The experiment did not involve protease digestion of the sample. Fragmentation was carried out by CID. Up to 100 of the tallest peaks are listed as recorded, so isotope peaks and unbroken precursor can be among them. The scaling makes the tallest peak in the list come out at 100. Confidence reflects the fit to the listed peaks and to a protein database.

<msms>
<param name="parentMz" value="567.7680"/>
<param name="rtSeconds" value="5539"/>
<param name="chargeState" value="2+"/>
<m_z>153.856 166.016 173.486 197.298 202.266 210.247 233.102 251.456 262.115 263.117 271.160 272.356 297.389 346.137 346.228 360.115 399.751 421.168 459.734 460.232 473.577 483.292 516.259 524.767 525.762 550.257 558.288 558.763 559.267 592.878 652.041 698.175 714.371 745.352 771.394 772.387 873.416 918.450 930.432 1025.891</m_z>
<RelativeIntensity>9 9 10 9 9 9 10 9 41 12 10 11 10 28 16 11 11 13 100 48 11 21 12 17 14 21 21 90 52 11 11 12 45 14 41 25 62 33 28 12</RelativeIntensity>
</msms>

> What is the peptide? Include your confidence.
DTFGPRAQGW (0.99)

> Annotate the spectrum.
262.115 [y(2)]; 263.117 [y(2) M+1]; 346.137 [b(3)-H2O]; 421.168 [b(4)]; 459.734 [y(8)^2]; 460.232 [y(8)^2 M+1]; 558.763 [prec-H2O^2]; 559.267 [prec-H2O^2 M+1]; 714.371 [y(6)]; 745.352 [b(7)]; 771.394 [y(7)]; 873.416 [b(8)]; 918.450 [y(8)]; 930.432 [b(9)]

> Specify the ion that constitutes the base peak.
The peak at m/z 459.734 belongs to y(8)^2, i.e. the last 8 residues (FGPRAQGW), charge 2+.

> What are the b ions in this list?
b4, b7, b8 and b9.

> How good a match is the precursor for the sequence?
Referenced to the computed m/z of 567.7700, the error is -3.5 ppm.